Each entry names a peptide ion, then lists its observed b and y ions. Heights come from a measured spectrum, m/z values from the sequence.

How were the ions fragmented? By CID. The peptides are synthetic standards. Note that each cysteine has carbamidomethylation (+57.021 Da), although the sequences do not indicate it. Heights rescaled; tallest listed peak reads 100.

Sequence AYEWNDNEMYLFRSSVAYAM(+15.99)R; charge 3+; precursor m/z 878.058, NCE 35
364.150; 7 = b3 / 528.766; 14 = y9++ / 550.230; 5 = b4 / 556.255; 7 = y4 / 602.301; 14 = y10++ / 627.292; 18 = y5 / 664.273; 4 = b5 / 726.360; 7 = y6 / 740.374; 19 = y12++ / 779.299; 5 = b6
805.895; 9 = y13++ / 813.392; 5 = y7 / 866.875; 7 = b13++ / 870.416; 10 = y14++ / 893.342; 1 = b7 / 900.424; 5 = y8 / 910.391; 2 = b14++ / 927.437; 22 = y15++ / 953.907; 3 = b15++ / 984.951; 35 = y16++
1022.385; 3 = b8 / 1038.960; 2 = b17++ / 1041.972; 82 = y17++ / 1120.491; 2 = b18++ / 1135.012; 100 = y18++ / 1153.426; 2 = b9 / 1156.010; 1 = b19++ / 1199.533; 49 = y19++ / 1229.528; 2 = b20++ / 1316.489; 2 = b10
1429.573; 2 = b11 / 1576.641; 1 = b12

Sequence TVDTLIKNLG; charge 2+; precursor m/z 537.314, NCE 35
189.123; 5 = y2 / 201.123; 20 = b2 / 303.166; 5 = y3 / 316.150; 16 = b3 / 386.234; 2 = b7++ / 417.198; 11 = b4 / 431.261; 55 = y4 / 437.256; 3 = y8++ / 443.256; 16 = b8++ / 486.790; 72 = y9++
499.798; 100 = b9++ / 530.282; 6 = b5 / 544.345; 56 = y5 / 643.366; 25 = b6 / 657.429; 20 = y6 / 758.477; 17 = y7 / 771.461; 9 = b7 / 873.504; 94 = y8 / 885.504; 36 = b8

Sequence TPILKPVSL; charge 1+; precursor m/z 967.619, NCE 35
312.192; 26 = b3 / 415.255; 16 = y4 / 425.276; 76 = b4 / 543.350; 24 = y5 / 553.371; 100 = b5 / 650.424; 5 = b6 / 656.434; 33 = y6 / 749.492; 38 = b7 / 769.518; 7 = y7 / 836.524; 39 = b8
866.571; 2 = y8

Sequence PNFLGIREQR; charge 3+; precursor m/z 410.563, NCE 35
175.119; 1 = y1 / 212.103; 17 = b2 / 294.664; 2 = y4++ / 303.178; 19 = y2 / 351.206; 2 = y5++ / 359.171; 7 = b3 / 379.717; 27 = y6++ / 399.735; 3 = b7++ / 436.259; 23 = y7++ / 464.256; 15 = b8++
472.255; 1 = b4 / 509.793; 62 = y8++ / 528.285; 1 = b9++ / 529.277; 1 = b5 / 566.815; 100 = y9++

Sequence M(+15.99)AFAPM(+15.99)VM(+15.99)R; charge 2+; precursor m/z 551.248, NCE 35
175.119; 2 = y1 / 219.080; 23 = b2 / 322.154; 4 = y2 / 333.159; 13 = y5++ / 366.148; 56 = b3 / 421.223; 4 = y3 / 437.185; 41 = b4 / 442.212; 10 = y7++ / 534.238; 3 = b5 / 665.311; 100 = y5
681.273; 2 = b6 / 736.348; 72 = y6 / 780.342; 2 = b7 / 883.416; 52 = y7 / 927.377; 2 = b8 / 954.454; 2 = y8

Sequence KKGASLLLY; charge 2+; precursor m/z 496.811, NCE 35
182.081; 26 = y1 / 193.132; 2 = b4++ / 257.197; 3 = b2 / 295.165; 26 = y2 / 314.219; 3 = b3 / 349.732; 14 = b7++ / 385.256; 4 = b4 / 406.274; 100 = b8++ / 408.249; 2 = y3 / 472.288; 3 = b5
521.333; 2 = y4 / 585.372; 17 = b6 / 679.403; 5 = y6 / 698.456; 65 = b7 / 736.424; 13 = y7 / 811.540; 44 = b8 / 864.519; 4 = y8

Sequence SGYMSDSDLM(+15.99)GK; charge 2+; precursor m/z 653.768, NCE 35
204.134; 4 = y2 / 308.124; 38 = b3 / 351.170; 9 = y3 / 439.165; 18 = b4 / 464.254; 7 = y4 / 500.210; 5 = y9++ / 526.197; 9 = b5 / 579.281; 9 = y5 / 581.741; 19 = y10++ / 610.252; 2 = y11++
641.224; 9 = b6 / 666.313; 18 = y6 / 728.256; 3 = b7 / 781.340; 36 = y7 / 843.283; 4 = b8 / 868.372; 100 = y8 / 956.367; 6 = b9 / 999.412; 46 = y9 / 1103.402; 12 = b10 / 1160.423; 3 = b11
1162.475; 1 = y10

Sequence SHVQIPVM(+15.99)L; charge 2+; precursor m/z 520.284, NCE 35
279.137; 13 = y2 / 381.219; 1 = b7++ / 452.225; 6 = b4 / 454.737; 100 = b8++ / 475.258; 89 = y4 / 565.309; 92 = b5 / 588.343; 4 = y5 / 761.430; 20 = b7 / 908.466; 5 = b8

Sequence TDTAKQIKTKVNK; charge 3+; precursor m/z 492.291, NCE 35
217.082; 15 = b2 / 261.156; 2 = y2 / 295.187; 3 = y5++ / 318.130; 3 = b3 / 360.224; 5 = y3 / 415.777; 6 = y7++ / 443.753; 11 = b8++ / 517.262; 3 = b5 / 543.853; 6 = y9++ / 558.325; 5 = b10++
579.372; 23 = y10++ / 589.367; 20 = y5 / 607.859; 5 = b11++ / 629.896; 100 = y11++ / 645.320; 3 = b6 / 664.880; 30 = b12++ / 687.409; 15 = y12++ / 717.462; 3 = y6 / 758.404; 9 = b7 / 958.604; 2 = y8

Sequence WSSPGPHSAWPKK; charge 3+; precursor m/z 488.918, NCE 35
147.113; 2 = y1 / 274.119; 12 = b2 / 275.208; 2 = y2 / 358.708; 2 = y6++ / 361.151; 4 = b3 / 372.261; 8 = y3 / 375.172; 2 = b7++ / 454.206; 4 = b9++ / 458.203; 4 = b4 / 475.764; 6 = y8++
504.275; 8 = y9++ / 515.225; 2 = b5 / 552.801; 34 = y10++ / 558.340; 6 = y4 / 595.773; 4 = b11++ / 596.317; 100 = y11++ / 612.278; 2 = b6 / 629.377; 2 = y5 / 639.833; 64 = y12++ / 659.820; 26 = b12++
716.409; 4 = y6

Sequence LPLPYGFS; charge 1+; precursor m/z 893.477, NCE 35
324.228; 2 = b3 / 473.203; 2 = y4 / 570.256; 100 = y5 / 584.344; 7 = b5 / 641.366; 8 = b6 / 683.340; 19 = y6 / 780.393; 9 = y7 / 788.434; 37 = b7